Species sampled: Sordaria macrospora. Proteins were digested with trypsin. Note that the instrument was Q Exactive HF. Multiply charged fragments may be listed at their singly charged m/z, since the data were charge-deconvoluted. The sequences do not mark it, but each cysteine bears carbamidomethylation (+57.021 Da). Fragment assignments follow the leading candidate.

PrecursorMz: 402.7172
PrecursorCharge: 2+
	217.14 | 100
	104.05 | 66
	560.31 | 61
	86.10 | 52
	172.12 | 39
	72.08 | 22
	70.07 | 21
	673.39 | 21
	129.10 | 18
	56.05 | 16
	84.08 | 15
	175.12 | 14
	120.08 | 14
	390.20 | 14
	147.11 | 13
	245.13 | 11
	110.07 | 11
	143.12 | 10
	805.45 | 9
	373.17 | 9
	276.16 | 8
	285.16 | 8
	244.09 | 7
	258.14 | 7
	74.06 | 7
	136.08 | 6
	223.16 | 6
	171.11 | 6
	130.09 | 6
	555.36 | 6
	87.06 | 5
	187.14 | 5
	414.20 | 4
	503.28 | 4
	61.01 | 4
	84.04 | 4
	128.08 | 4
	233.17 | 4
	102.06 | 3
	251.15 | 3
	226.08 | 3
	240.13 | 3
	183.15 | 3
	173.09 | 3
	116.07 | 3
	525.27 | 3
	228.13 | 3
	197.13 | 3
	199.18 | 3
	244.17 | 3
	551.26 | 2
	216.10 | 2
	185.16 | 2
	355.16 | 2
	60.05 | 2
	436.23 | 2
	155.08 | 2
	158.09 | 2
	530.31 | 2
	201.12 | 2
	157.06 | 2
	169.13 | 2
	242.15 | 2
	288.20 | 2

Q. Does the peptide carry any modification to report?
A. No, there is none to report.

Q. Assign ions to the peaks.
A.
y1 +K	147.11
y2 +E	276.16
y3 +N	390.20
y4 +L	503.28
y5 +G	560.31
y6 +L	673.39
b2 +ML	245.13
y1-H2O	129.10
y1-NH3	130.09
y2-H2O	258.14
y3-NH3	373.17
a2	217.14
LG-CO internal	143.12
LG internal	171.11
NE-CO internal	216.10
NE-H2O internal	226.08
LN internal	228.13
NE internal	244.09
GLN internal	285.16
GLNE internal	414.20
imm E-H2O	84.04
imm K-NH3	84.08
imm L/I	86.10
imm N	87.06
imm E	102.06
imm M	104.05

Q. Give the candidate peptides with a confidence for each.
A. MLGLNEK
Estimated confidence: high